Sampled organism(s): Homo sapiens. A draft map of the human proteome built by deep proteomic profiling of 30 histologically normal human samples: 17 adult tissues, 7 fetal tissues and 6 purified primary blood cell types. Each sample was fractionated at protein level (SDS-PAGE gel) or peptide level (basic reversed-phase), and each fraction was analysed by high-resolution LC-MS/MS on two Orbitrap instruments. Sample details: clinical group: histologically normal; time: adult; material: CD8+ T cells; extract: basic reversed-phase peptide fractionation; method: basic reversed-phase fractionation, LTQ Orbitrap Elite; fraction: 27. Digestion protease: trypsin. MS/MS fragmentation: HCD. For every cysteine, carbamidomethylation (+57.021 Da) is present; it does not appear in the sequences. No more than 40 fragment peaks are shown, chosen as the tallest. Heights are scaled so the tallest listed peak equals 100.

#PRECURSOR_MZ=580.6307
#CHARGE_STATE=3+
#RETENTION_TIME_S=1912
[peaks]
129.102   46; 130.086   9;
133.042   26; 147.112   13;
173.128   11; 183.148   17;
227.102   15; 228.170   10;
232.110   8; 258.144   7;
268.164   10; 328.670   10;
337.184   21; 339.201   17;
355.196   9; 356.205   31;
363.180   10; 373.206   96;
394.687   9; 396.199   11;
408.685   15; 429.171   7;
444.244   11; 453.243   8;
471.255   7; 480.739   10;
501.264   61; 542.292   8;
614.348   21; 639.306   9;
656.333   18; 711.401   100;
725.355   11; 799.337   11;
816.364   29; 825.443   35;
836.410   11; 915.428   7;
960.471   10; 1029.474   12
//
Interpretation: VKQDANCVNPLGAPEK [high, 99%]
Modified residues: only the fixed ones; Elemental formula: C73H122N22O25S; Monoisotopic mass: 1738.8672 Da; Precursor error: +1.8 ppm; Bonds covered: 12 of 15; Source protein: Receptor-type tyrosine-protein phosphatase C (PTPRC, P08575); Neutral mass: 1738.870 Da; Order taken from the database: V1-K2, Q3-D4, P14-E15
Fragment assignments: 129.102 -> y1-18; 130.086 -> y1-17; 133.042 -> imm C(cam); 147.112 -> y1; 227.102 -> internal PE; 228.170 -> b2; 258.144 -> y2-18; 268.164 -> internal PLG; 328.670 -> b6^2; 339.201 -> b3-17; 355.196 -> y3-18; 356.205 -> y7^2; 373.206 -> y3; 408.685 -> b7^2; 429.171 -> internal QDAN; 444.244 -> y4; 453.243 -> b4-18; 471.255 -> b4; 501.264 -> y5; 542.292 -> b5; 614.348 -> y6; 639.306 -> b6-17; 656.333 -> b6; 711.401 -> y7; 799.337 -> b7-17; 816.364 -> b7; 825.443 -> y8; 915.428 -> b8; 1029.474 -> b9